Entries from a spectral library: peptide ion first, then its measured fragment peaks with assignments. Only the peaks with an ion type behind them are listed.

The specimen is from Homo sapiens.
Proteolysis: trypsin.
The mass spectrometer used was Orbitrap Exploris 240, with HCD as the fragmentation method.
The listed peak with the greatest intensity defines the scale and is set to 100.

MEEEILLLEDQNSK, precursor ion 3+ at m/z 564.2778
199.1804	21 int(IL-CO)
215.1392	17 int(EI-CO)
227.1752	17 int(IL)
233.0956	13 a2
234.1449	15 y2
241.0820	10 int(EE-H2O)
243.1349	18 int(EI)
244.0934	12 int(DQ)
259.0926	28 int(EE)
261.0902	32 b2
331.1623	10 y3-NH3
348.1884	25 y3
354.1663	7 int(EEI-H2O)
356.2211	7 int(EIL)
370.1227	8 int(EEE-H2O)
372.1768	19 int(EEI)
388.1345	21 int(EEE)
390.1332	22 b3
458.2406	11 y4-H2O
459.2197	22 y4-NH3
476.2450	20 y4
491.1796	5 a4
519.1751	50 b4
574.2457	6 y5-NH3
591.2738	57 y5
604.2626	16 a5
632.2592	49 b5
702.3045	27 y6-H2O
717.3480	8 a6
720.3148	100 y6
745.3433	27 b6
815.3929	5 y7-H2O
816.3748	6 y7-NH3
833.4011	70 y7
946.4871	20 y8
Confidence: 0.99

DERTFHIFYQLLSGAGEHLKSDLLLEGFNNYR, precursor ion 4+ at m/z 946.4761
292.1299	11 int(YQ)
316.1476	12 b5-H2O²⁺
393.6797	65 b6²⁺
450.2201	37 b7²⁺
523.7587	47 b8²⁺
566.2701	18 y4
605.2861	28 b9²⁺
649.2975	11 b5
669.3159	100 b10²⁺
712.3511	11 y12-NH3²⁺
725.8637	45 b11²⁺
770.3587	61 y6
786.3505	45 b6
882.4066	15 b7-NH3
899.4085	76 y7
909.9752	19 y15²⁺
995.4734	14 y8-NH3
1012.4832	48 y8
1046.5081	22 b8
1067.0377	14 y19²⁺
1067.5389	23 y19²⁺+i
1110.5507	34 y20²⁺
1125.5627	28 y9
1167.0981	33 y21²⁺
1167.6021	63 y21²⁺+i
1209.5819	19 b9
1223.6273	23 y22²⁺
1238.6511	21 y10
1369.2118	22 y24²⁺
1440.6982	26 y12
1568.7980	25 y13
Confidence: 0.99

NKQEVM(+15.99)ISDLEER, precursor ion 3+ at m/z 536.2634
175.1187	100 y1
226.1185	25 b2-NH3
304.1608	36 y2
433.2044	30 y3
500.2487	35 b4
546.2841	51 y4
599.3150	36 b5
661.3147	66 y5
746.3599	21 b6
748.3477	94 y6
861.4353	69 y7
Confidence: 0.99